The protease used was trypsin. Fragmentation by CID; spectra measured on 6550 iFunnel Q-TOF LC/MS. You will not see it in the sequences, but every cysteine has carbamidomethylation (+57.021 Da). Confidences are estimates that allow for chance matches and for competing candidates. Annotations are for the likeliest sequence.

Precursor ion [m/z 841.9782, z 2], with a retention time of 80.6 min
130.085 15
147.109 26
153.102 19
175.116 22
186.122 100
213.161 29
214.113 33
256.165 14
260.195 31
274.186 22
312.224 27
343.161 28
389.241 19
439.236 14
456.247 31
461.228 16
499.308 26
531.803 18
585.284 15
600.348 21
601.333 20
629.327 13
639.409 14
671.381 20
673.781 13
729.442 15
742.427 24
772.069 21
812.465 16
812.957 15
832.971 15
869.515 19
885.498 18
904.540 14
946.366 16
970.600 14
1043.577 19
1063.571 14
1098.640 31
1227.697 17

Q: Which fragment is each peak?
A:
m/z 130.085: y1-NH3+
m/z 186.122: a2+
m/z 260.195: y2+
m/z 343.161: b3+
m/z 389.241: y3+
m/z 456.247: b4+
m/z 585.284: b5+
m/z 729.442: y6+
m/z 832.971: prec-H2O++
m/z 970.600: y8+
m/z 1098.640: y9+
m/z 1227.697: y10+

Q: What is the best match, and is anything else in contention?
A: NVELEQQLNLLELK - highly likely

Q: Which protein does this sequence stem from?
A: Uncharacterized protein (L484_009331, W9R374, Morus notabilis), residues 515 to 528.

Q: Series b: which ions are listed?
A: b3, b4 and b5.